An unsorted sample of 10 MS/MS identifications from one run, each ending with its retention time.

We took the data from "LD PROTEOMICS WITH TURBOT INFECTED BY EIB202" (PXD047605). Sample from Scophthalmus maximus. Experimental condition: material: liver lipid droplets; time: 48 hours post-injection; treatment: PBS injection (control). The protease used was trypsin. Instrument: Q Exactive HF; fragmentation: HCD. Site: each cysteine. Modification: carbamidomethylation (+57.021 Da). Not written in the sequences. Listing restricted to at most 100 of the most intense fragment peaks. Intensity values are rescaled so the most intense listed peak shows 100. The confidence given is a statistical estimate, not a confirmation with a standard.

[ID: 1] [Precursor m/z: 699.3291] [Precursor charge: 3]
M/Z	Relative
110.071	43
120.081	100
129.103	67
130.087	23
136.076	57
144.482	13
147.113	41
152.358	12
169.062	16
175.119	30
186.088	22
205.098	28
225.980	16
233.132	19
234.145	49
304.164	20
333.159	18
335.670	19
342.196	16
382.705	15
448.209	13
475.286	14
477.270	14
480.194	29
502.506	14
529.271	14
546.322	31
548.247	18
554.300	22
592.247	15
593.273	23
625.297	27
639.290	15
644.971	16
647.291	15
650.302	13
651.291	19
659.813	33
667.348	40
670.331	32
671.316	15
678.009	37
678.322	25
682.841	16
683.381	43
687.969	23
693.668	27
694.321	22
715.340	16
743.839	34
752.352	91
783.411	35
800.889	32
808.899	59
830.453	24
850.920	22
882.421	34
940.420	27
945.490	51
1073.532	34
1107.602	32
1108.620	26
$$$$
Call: FGQM[Oxidation]LGQNMQDFHAQISK
How sure: 0.99
Annotation:
m/z 147.113: y1
m/z 234.145: y2
m/z 475.286: y4
m/z 546.322: y5
m/z 683.381: y6
m/z 342.196: y6^2+
m/z 830.453: y7
m/z 945.490: y8
m/z 1073.532: y9
m/z 659.813: y11^2+
m/z 752.352: y13^2+
m/z 808.899: y14^2+
m/z 882.421: y15^2+
m/z 205.098: b2
m/z 333.159: b3
m/z 480.194: b4
m/z 593.273: b5
m/z 650.302: b6
m/z 129.103: y1-H2O
m/z 130.087: y1-NH3
m/z 651.291: y11-NH3^2+
m/z 715.340: y12-NH3^2+
m/z 743.839: y13-NH3^2+
m/z 186.088: int GQ
m/z 110.071: immonium H
m/z 120.081: immonium F
RT (min): 33.5

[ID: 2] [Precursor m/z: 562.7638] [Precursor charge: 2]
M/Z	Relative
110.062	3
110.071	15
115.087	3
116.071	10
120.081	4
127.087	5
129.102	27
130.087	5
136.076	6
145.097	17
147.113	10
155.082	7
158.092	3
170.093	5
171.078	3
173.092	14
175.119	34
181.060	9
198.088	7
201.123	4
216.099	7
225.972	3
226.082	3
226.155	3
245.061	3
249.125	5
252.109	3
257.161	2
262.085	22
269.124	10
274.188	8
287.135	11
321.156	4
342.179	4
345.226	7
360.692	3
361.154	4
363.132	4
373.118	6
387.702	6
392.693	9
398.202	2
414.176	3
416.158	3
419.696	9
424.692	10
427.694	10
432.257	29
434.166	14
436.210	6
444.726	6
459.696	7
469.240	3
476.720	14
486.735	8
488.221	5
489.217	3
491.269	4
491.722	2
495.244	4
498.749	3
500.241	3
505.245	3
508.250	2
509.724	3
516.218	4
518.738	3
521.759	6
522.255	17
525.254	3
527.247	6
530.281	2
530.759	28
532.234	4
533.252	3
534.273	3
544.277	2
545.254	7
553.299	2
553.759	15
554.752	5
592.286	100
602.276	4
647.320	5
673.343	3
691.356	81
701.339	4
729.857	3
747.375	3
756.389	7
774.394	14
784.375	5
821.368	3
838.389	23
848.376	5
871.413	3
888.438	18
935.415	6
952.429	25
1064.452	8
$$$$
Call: ATNM[Oxidation]VCSAVR
How sure: 0.99
Annotation:
m/z 175.119: y1
m/z 274.188: y2
m/z 345.226: y3
m/z 432.257: y4
m/z 592.286: y5
m/z 691.356: y6
m/z 838.389: y7
m/z 419.696: y7^2+
m/z 952.429: y8
m/z 476.720: y8^2+
m/z 527.247: y9^2+
m/z 173.092: b2
m/z 287.135: b3
m/z 434.166: b4
m/z 158.092: y1-NH3
m/z 257.161: y2-NH3
m/z 673.343: y6-H2O
m/z 774.394: y7-CH4SO
m/z 821.368: y7-NH3
m/z 387.702: y7-CH4SO^2+
m/z 888.438: y8-CH4SO
m/z 935.415: y8-NH3
m/z 495.244: y9-CH4SO^2+
m/z 155.082: b2-H2O
m/z 269.124: b3-H2O
m/z 416.158: b4-H2O
m/z 469.240: b5-CH4SO
m/z 145.097: a2
m/z 553.759: prec-H2O^2+
m/z 198.088: int TN-H2O
m/z 216.099: int TN
m/z 262.085: int NM[Oxidation]
m/z 361.154: int NM[Oxidation]V
m/z 363.132: int TNM[Oxidation]
RT (min): 6.1

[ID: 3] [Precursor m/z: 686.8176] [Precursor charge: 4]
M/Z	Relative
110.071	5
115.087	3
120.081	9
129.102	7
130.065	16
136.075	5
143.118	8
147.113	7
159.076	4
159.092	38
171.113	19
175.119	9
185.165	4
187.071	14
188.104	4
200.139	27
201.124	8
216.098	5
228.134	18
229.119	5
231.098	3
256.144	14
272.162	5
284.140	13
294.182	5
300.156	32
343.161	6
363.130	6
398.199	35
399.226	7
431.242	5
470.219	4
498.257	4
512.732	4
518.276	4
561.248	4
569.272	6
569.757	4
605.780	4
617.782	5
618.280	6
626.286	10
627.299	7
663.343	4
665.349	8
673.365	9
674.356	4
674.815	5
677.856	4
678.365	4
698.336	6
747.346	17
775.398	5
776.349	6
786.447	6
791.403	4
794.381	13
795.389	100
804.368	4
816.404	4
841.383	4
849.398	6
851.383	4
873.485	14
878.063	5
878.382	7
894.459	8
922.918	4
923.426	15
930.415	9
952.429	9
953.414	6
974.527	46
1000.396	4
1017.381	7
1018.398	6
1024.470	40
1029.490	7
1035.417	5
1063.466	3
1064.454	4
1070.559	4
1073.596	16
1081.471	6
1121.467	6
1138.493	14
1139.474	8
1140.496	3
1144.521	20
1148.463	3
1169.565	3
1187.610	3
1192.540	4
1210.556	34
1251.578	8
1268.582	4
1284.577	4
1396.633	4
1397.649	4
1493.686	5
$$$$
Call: LGETSVNHNNANPWWTEEFSHFK
How sure: 0.99
Annotation:
m/z 147.113: y1
m/z 294.182: y2
m/z 431.242: y3
m/z 518.276: y4
m/z 665.349: y5
m/z 794.381: y6
m/z 923.426: y7
m/z 1024.470: y8
m/z 512.732: y8^2+
m/z 1210.556: y9
m/z 605.780: y9^2+
m/z 1396.633: y10
m/z 1493.686: y11
m/z 747.346: y11^2+
m/z 804.368: y12^2+
m/z 171.113: b2
m/z 300.156: b3
m/z 569.272: b11^2+
m/z 1251.578: b12
m/z 626.286: b12^2+
m/z 674.815: b13^2+
m/z 129.102: y1-H2O
m/z 1192.540: y9-H2O
m/z 470.219: b5-H2O
m/z 617.782: b12-NH3^2+
m/z 143.118: a2
m/z 272.162: a3
m/z 110.071: immonium H
m/z 120.081: immonium F
m/z 159.092: immonium W
m/z 618.280: b12-NH3^2+ isotope
Probably mixed in: NTM[Oxidation]WNLDGSMVPAEWHR/3 at m/z 687.31, with y1 175.119, b2 216.098, y3 498.257, y4 627.299, y5 698.336, y6 795.389, y7 894.459, b9 1035.417, y11 1284.577
RT (min): 49.3

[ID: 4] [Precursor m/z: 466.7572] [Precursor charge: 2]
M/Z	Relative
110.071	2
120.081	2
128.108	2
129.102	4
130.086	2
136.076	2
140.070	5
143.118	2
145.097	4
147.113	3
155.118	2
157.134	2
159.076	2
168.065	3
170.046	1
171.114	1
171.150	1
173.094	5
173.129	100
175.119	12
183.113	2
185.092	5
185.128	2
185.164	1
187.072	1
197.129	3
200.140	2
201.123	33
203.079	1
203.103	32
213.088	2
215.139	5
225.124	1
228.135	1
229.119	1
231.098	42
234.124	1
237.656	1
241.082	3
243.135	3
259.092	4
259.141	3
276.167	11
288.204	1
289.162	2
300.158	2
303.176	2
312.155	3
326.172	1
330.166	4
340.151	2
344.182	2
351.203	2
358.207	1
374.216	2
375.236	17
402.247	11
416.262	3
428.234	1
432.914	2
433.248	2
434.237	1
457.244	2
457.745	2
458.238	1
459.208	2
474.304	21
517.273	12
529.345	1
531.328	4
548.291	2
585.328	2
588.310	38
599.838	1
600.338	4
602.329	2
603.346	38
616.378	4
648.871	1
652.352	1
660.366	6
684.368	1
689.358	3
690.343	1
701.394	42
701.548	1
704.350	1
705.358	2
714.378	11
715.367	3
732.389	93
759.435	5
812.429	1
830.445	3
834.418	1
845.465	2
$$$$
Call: SLEEVVTR
How sure: 0.99
Annotation:
m/z 175.119: y1
m/z 276.167: y2
m/z 375.236: y3
m/z 474.304: y4
m/z 237.656: y4^2+
m/z 603.346: y5
m/z 732.389: y6
m/z 845.465: y7
m/z 201.123: b2
m/z 330.166: b3
m/z 459.208: b4
m/z 259.141: y2-NH3
m/z 358.207: y3-NH3
m/z 714.378: y6-H2O
m/z 715.367: y6-NH3
m/z 183.113: b2-H2O
m/z 312.155: b3-H2O
m/z 173.129: a2
m/z 458.238: prec-NH3^2+
m/z 215.139: int LE-CO
m/z 225.124: int LE-H2O
m/z 229.119: int EV
m/z 231.098: int EE-CO
m/z 241.082: int EE-H2O
m/z 243.135: int LE
m/z 259.092: int EE
RT (min): 17.2

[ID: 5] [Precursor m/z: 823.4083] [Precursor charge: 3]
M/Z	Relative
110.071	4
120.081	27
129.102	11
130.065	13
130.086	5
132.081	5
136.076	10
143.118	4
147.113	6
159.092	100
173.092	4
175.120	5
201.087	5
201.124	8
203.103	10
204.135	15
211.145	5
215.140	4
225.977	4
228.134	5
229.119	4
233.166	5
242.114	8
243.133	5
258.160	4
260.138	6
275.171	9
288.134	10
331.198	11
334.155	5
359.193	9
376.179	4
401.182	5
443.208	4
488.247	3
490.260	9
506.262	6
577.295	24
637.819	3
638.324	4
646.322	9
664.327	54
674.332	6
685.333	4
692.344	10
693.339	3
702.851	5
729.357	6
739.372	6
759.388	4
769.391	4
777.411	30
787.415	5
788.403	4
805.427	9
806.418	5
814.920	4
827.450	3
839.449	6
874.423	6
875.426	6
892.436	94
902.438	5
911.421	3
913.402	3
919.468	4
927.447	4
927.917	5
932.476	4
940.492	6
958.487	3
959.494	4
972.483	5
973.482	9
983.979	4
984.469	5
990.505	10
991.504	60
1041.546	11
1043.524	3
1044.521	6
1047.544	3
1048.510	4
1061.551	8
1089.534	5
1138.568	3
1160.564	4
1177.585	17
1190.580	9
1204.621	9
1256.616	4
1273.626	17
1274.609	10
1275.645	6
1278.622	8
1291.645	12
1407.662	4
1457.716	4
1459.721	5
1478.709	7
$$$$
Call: TTGVFWLNAAETWVDISSNTAGK
How sure: 0.99
Annotation:
m/z 147.113: y1
m/z 204.135: y2
m/z 275.171: y3
m/z 490.260: y5
m/z 577.295: y6
m/z 664.327: y7
m/z 777.411: y8
m/z 892.436: y9
m/z 991.504: y10
m/z 1177.585: y11
m/z 1278.622: y12
m/z 1407.662: y13
m/z 1478.709: y14
m/z 203.103: b2
m/z 359.193: b4
m/z 506.262: b5
m/z 692.344: b6
m/z 805.427: b7
m/z 919.468: b8
m/z 990.505: b9
m/z 1061.551: b10
m/z 1190.580: b11
m/z 1291.645: b12
m/z 129.102: y1-H2O
m/z 130.086: y1-NH3
m/z 646.322: y7-H2O
m/z 874.423: y9-H2O
m/z 1160.564: y11-NH3
m/z 242.114: b3-H2O
m/z 488.247: b5-H2O
m/z 674.332: b6-H2O
m/z 787.415: b7-H2O
m/z 902.438: b8-NH3
m/z 972.483: b9-H2O
m/z 973.482: b9-NH3
m/z 1043.524: b10-H2O
m/z 1044.521: b10-NH3
m/z 1273.626: b12-H2O
m/z 1274.609: b12-NH3
m/z 1459.721: b13-H2O
m/z 331.198: a4
m/z 173.092: int TA
m/z 201.087: int AE
m/z 201.124: int IS
m/z 228.134: int LN
m/z 229.119: int DI
m/z 260.138: int TW-CO
m/z 288.134: int TW
m/z 334.155: int FW
m/z 401.182: int WVD
m/z 120.081: immonium F
m/z 159.092: immonium W
m/z 875.426: y9-H2O isotope
RT (min): 83.0

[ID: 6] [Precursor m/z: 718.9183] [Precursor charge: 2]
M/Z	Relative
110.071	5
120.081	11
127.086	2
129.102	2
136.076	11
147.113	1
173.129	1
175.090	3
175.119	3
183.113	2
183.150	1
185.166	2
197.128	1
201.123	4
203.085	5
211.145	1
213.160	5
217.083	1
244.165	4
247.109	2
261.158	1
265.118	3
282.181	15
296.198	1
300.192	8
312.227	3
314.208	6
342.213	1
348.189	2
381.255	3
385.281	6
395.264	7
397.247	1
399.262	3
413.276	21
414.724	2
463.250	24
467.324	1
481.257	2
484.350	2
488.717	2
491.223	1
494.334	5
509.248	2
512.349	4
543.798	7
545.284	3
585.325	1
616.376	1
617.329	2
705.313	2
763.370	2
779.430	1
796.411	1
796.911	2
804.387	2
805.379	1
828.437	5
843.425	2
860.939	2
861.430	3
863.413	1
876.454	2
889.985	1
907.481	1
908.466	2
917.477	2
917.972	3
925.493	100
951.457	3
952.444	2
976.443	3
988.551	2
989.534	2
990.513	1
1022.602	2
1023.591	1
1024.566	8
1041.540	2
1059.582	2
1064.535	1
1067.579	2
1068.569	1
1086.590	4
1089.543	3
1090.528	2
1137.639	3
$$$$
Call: VTVLVPPSVPLCR
How sure: 0.99
Annotation:
m/z 175.119: y1
m/z 545.284: y4
m/z 828.437: y7
m/z 414.724: y7^2+
m/z 925.493: y8
m/z 463.250: y8^2+
m/z 1024.566: y9
m/z 1137.639: y10
m/z 201.123: b2
m/z 300.192: b3
m/z 413.276: b4
m/z 512.349: b5
m/z 907.481: y8-H2O
m/z 908.466: y8-NH3
m/z 183.113: b2-H2O
m/z 282.181: b3-H2O
m/z 395.264: b4-H2O
m/z 494.334: b5-H2O
m/z 173.129: a2
m/z 385.281: a4
m/z 484.350: a5
m/z 183.150: int PL-CO
m/z 185.166: int VL-CO
m/z 197.128: int VP
m/z 211.145: int PL
m/z 213.160: int VL
m/z 296.198: int TVL-H2O
m/z 312.227: int VLV
m/z 314.208: int TVL
m/z 397.247: int SVPL
RT (min): 55.8

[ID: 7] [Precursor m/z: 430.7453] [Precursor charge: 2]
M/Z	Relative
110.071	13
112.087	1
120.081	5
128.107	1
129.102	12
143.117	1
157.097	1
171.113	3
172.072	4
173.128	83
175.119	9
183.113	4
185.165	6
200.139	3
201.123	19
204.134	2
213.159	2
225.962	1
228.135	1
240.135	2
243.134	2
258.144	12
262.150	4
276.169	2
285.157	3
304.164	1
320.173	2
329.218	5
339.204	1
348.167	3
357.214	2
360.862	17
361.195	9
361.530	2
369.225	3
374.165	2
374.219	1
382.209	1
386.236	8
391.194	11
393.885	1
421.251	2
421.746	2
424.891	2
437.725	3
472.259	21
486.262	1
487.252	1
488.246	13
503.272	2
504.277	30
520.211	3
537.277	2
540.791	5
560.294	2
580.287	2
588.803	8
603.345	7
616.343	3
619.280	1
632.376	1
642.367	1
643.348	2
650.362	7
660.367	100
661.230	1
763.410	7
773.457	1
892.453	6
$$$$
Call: SLGVLSER
How sure: 0.99
Annotation:
m/z 175.119: y1
m/z 304.164: y2
m/z 391.194: y3
m/z 504.277: y4
m/z 603.345: y5
m/z 660.367: y6
m/z 773.457: y7
m/z 201.123: b2
m/z 258.144: b3
m/z 357.214: b4
m/z 374.165: y3-NH3
m/z 486.262: y4-H2O
m/z 487.252: y4-NH3
m/z 643.348: y6-NH3
m/z 183.113: b2-H2O
m/z 240.135: b3-H2O
m/z 339.204: b4-H2O
m/z 173.128: a2
m/z 329.218: a4
m/z 129.102: int GV-CO
m/z 143.117: int LG-CO
m/z 157.097: int GV
m/z 171.113: int LG
m/z 185.165: int VL-CO
m/z 213.159: int VL
m/z 112.087: immonium R-NH3
RT (min): 19.9

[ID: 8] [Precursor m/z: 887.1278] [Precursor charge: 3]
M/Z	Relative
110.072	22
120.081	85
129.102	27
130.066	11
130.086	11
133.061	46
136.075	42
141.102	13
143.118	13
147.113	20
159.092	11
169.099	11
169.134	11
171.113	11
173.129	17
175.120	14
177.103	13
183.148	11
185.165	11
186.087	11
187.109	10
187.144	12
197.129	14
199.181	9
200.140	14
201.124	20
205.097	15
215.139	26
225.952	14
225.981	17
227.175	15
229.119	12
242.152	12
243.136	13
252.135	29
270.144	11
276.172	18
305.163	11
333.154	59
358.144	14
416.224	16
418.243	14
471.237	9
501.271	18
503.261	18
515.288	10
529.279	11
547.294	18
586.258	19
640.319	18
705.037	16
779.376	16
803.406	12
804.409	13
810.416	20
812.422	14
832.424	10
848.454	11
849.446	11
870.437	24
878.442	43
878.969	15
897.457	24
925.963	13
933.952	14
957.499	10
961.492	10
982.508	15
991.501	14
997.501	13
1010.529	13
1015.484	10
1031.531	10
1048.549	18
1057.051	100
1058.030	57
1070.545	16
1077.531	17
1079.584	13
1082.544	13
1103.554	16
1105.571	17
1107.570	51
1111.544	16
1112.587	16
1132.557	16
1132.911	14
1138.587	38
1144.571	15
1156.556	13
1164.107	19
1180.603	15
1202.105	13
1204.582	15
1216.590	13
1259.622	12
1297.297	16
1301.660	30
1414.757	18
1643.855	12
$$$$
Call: FGQITPMEIDILYQLSGLHSPSGR
How sure: 0.99
Annotation:
m/z 175.120: y1
m/z 416.224: y4
m/z 503.261: y5
m/z 252.135: y5^2+
m/z 640.319: y6
m/z 810.416: y8
m/z 897.457: y9
m/z 1010.529: y10
m/z 1138.587: y11
m/z 1301.660: y12
m/z 1414.757: y13
m/z 1057.051: y19^2+
m/z 1107.570: y20^2+
m/z 1164.107: y21^2+
m/z 205.097: b2
m/z 333.154: b3
m/z 547.294: b5
m/z 1132.557: b10
m/z 529.279: b5-H2O
m/z 1070.545: b19-NH3^2+
m/z 177.103: a2
m/z 305.163: a3
m/z 358.144: int PME
m/z 586.258: int PMEID
m/z 110.072: immonium H
m/z 120.081: immonium F
m/z 136.075: immonium Y
RT (min): 81.0

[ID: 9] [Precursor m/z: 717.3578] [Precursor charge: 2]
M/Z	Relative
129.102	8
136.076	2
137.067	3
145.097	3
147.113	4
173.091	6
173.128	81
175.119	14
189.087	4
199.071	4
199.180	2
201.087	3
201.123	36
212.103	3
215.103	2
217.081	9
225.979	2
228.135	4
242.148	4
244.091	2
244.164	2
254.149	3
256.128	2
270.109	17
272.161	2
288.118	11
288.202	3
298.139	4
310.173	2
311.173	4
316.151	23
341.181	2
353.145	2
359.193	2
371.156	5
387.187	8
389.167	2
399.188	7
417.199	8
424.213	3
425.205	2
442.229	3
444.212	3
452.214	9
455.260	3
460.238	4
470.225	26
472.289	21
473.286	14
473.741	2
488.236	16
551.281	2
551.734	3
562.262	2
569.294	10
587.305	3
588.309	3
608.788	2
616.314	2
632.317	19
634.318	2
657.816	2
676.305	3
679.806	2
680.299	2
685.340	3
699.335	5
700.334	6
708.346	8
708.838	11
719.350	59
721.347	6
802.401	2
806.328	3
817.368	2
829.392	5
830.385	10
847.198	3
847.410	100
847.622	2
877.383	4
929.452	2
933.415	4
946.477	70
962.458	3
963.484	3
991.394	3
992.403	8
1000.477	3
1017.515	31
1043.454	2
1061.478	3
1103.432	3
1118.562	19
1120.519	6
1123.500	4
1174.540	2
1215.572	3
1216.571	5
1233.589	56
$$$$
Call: TVDTAVQSCPTVR
How sure: 0.99
Annotation:
m/z 175.119: y1
m/z 472.289: y4
m/z 632.317: y5
m/z 719.350: y6
m/z 847.410: y7
m/z 424.213: y7^2+
m/z 946.477: y8
m/z 473.741: y8^2+
m/z 1017.515: y9
m/z 1118.562: y10
m/z 1233.589: y11
m/z 201.123: b2
m/z 316.151: b3
m/z 417.199: b4
m/z 488.236: b5
m/z 587.305: b6
m/z 802.401: b8
m/z 455.260: y4-NH3
m/z 829.392: y7-H2O
m/z 830.385: y7-NH3
m/z 929.452: y8-NH3
m/z 1215.572: y11-H2O
m/z 1216.571: y11-NH3
m/z 608.788: y11-NH3^2+
m/z 298.139: b3-H2O
m/z 399.188: b4-H2O
m/z 470.225: b5-H2O
m/z 569.294: b6-H2O
m/z 173.128: a2
m/z 460.238: a5
m/z 708.346: prec-H2O^2+
m/z 708.838: prec-NH3^2+
m/z 145.097: int TA-CO
m/z 173.091: int TA
m/z 189.087: int DT-CO
m/z 199.071: int DT-H2O
m/z 215.103: int VD
m/z 217.081: int DT
m/z 228.135: int VQ
m/z 254.149: int TAV-H2O
m/z 270.109: int DTA-H2O
m/z 272.161: int TAV
m/z 288.118: int DTA
m/z 387.187: int VDTA
RT (min): 12.5

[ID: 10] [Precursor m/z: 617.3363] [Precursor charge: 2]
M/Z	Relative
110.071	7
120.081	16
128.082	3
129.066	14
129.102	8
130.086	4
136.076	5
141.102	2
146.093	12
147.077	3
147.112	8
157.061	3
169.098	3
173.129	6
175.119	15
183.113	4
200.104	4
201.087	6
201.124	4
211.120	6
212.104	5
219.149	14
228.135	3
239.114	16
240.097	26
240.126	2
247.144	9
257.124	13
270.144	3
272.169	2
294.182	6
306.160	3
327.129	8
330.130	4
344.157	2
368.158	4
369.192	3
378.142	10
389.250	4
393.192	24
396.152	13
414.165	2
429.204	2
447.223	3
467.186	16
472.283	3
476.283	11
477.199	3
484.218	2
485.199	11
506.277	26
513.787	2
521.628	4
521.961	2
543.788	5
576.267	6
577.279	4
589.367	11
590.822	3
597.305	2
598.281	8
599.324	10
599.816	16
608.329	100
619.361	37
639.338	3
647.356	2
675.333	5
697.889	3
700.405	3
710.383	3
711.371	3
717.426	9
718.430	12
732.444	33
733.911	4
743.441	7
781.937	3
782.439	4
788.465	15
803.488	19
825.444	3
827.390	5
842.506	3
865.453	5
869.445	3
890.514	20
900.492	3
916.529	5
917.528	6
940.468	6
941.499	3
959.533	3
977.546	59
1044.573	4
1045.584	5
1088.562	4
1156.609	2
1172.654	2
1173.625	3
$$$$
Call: QQSSALLLSMR
How sure: 0.99
Annotation:
m/z 175.119: y1
m/z 306.160: y2
m/z 393.192: y3
m/z 506.277: y4
m/z 619.361: y5
m/z 732.444: y6
m/z 803.488: y7
m/z 890.514: y8
m/z 977.546: y9
m/z 257.124: b2
m/z 344.157: b3
m/z 959.533: y9-H2O
m/z 239.114: b2-H2O
m/z 240.097: b2-NH3
m/z 327.129: b3-NH3
m/z 414.165: b4-NH3
m/z 484.218: b5-H2O
m/z 485.199: b5-NH3
m/z 597.305: b6-H2O
m/z 598.281: b6-NH3
m/z 710.383: b7-H2O
m/z 711.371: b7-NH3
m/z 608.329: prec-H2O^2+
m/z 173.129: int LS-CO
m/z 183.113: int LS-H2O
m/z 201.124: int LS
Probably mixed in: VFAEEVQQQAQLSTIR/3 at m/z 616.33, with b2 247.144, y3 389.250, b4 447.223, y4 476.283, b5 576.267, y5 589.367, b6 675.333, y6 717.426, y7 788.465
RT (min): 38.3